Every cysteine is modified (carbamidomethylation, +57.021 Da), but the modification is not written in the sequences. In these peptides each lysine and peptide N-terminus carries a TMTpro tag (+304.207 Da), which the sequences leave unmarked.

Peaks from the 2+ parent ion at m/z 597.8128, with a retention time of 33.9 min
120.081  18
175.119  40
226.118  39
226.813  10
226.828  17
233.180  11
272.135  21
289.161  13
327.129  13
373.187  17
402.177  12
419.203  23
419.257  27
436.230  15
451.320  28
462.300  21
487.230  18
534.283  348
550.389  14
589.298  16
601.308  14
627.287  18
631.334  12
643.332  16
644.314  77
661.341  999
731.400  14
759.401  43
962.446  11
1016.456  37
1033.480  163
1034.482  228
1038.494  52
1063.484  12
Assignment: NDPQFNR [0.99]
Modified residues: only the fixed ones
Calculated mass: 1193.6114 Da
Error: -0.3 ppm
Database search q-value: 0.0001
Neutral mass: 1193.611 Da
Order not fixed by the main ion series: none
Marked peaks: {"661.341": "y5", "534.283": "b2", "644.314": "y5-NH3", "759.401": "b4", "175.119": "y1", "226.118": "internal PQ", "419.257": "b1", "419.203": "y3-NH3", "272.135": "y2-NH3", "487.230": "internal PQFN", "120.081": "imm(F)", "373.187": "internal PQF", "589.298": "prec-NH3++", "436.230": "y3", "731.400": "a4", "289.161": "y2", "631.334": "b3"}

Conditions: Peptides were produced with trypsin as the protease. Instrument | Orbitrap Fusion Lumos.